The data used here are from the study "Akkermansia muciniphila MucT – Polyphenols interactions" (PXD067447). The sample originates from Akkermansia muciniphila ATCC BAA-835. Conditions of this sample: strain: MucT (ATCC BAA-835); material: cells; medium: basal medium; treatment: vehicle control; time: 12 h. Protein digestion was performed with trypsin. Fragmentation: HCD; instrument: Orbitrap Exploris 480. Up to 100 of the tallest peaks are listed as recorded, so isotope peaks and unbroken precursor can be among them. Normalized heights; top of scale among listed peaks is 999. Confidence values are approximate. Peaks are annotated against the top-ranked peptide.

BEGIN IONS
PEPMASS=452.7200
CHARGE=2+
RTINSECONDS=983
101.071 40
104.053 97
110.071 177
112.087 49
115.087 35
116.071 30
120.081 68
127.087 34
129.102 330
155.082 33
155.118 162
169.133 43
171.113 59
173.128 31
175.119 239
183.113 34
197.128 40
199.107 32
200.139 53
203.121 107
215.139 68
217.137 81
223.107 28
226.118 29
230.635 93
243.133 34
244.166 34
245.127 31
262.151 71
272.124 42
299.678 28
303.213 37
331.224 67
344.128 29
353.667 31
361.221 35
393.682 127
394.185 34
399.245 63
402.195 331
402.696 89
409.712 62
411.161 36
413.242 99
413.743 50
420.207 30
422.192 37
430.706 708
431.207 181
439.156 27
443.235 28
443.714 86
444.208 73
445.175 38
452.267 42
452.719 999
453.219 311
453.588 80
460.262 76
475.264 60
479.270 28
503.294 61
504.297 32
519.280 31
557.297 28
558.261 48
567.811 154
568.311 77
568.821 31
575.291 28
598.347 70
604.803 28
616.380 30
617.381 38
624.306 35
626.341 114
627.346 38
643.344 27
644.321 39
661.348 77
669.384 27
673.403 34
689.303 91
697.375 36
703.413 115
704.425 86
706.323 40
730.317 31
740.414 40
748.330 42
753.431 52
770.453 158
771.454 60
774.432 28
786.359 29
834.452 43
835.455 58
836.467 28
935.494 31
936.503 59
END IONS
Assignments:
- y1, 175.119
- y2, 331.224
- y3, 460.262
- y4, 575.291
- y5, 706.323
- y5(2+), 353.667
- y6(2+), 402.195
- b2, 199.107
- b4, 445.175
- b6, 730.317
- y3-NH3, 443.235
- y4-NH3, 558.261
- y5-NH3, 689.303
- y6-NH3, 786.359
- y6-NH3(2+), 393.682
- a2, 171.113
- precursor-H2O(2+), 443.714
- precursor-NH3(2+), 444.208
- precursor(2+), 452.719
- internal-PMD, 344.128
- immonium M, 104.053
- immonium R-NH3, 112.087
- y6-NH3(2+) M+1, 394.185
- y6(2+) M+1, 402.696
- precursor(2+) M+1, 453.219
Peptide: TPMDERR (near certain, 99%)
Molecular formula: C35H61N13O13S
Theoretical neutral mass: 903.4233 Da
Backbone bonds with an ion: 6 of 6
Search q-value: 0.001
Source protein: Small ribosomal subunit protein bS21 (rpsU, B2UNE2)
Location: 40-46
Protein's organism: Akkermansia muciniphila
Termini: one end was not made by the enzyme
Order not shown by the fragments: none